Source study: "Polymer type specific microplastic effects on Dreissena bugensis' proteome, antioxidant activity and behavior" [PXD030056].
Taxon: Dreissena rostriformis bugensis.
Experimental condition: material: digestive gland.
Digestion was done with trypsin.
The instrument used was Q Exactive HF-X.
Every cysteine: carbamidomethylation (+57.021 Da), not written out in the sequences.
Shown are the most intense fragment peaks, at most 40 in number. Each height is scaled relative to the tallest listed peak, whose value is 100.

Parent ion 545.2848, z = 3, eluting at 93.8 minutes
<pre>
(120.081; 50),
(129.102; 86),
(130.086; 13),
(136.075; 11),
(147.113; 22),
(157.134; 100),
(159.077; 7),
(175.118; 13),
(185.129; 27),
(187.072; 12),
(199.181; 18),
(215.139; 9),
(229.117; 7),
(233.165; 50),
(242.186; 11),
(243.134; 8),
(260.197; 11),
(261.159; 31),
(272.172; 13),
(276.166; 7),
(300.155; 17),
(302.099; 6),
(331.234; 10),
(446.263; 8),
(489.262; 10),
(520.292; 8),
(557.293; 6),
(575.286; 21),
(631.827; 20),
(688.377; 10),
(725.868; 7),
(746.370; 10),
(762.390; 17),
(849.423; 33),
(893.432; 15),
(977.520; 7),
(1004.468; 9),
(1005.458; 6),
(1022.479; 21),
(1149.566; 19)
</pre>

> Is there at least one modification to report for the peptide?
No, nothing to report.

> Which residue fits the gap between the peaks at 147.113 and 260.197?
The two peaks differ by 113.084; this matches leucine or isoleucine (L/I), residue mass 113.084.

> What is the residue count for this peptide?
Length: 15 residues.

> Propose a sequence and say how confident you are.
#1 ALDALKEFNADDAIK: 0.99

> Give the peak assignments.
120.081 immonium F, 129.102 y1-H2O, 130.086 y1-NH3, 147.113 y1, 157.134 a2, 159.077 int. DA-CO, 185.129 b2, 187.072 int. DA, 229.117 int. LD, 242.186 y2-H2O, 260.197 y2, 300.155 b3, 302.099 int. ADD, 331.234 y3, 446.263 y4, 746.370 y7, 893.432 y8, 1004.468 y9-H2O, 1005.458 y9-NH3, 1022.479 y9
Likely co-fragmented peptide: LFLIGDKSNQMLTR [z=3] - 175.118 y1, 261.159 b2, 276.166 y2, 520.292 y4, 762.390 y6, 849.423 y7, 977.520 y8, 1149.566 y10